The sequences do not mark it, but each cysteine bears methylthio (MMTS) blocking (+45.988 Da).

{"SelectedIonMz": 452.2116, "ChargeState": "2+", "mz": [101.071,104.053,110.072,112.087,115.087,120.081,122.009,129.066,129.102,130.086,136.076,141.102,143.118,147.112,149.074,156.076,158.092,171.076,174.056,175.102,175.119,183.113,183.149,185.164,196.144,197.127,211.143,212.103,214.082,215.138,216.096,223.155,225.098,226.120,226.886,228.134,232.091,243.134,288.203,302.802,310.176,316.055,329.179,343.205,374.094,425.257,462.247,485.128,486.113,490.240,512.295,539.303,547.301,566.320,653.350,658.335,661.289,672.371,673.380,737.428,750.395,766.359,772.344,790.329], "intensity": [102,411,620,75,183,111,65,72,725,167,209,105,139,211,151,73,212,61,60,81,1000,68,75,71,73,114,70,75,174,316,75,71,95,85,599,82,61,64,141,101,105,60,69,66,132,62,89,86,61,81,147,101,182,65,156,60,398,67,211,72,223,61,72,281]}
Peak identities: 110.072 Imm-H; 112.087 Imm-R-NH3; 158.092 y1-NH3; 175.119 y1; 215.138 a2; 243.134 b2; 288.203 y2; 374.094 CSH internal; 425.257 y3; 512.295 y4; 661.289 y5; 790.329 y6
Potential peptides: {"IECSHIR": 0.99}
Monoisotopic mass: 902.4102 Da
Precursor error: -1.8 ppm
Cleavages seen: 6 of 6
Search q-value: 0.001
Taxon: Homo sapiens
Order not fixed by the main ion series: none

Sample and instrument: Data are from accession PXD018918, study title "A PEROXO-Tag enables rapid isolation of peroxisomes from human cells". Organism of origin: Homo sapiens. The study introduces a peroxisome-targeted 3XHA epitope tag (PEROXO-Tag) and an anti-HA immunoprecipitation workflow for rapid isolation of peroxisomes from HEK293T cells, characterised by proteomics. Experimental condition: strain: HEK293T; material: whole-cell lysate; extract: none (whole-cell digest); pool: Control-PEROXO and HA-PEROXO cells combined, high pH fractionated. The digest was prepared with trypsin. MS instrument: Q Exactive HF-X.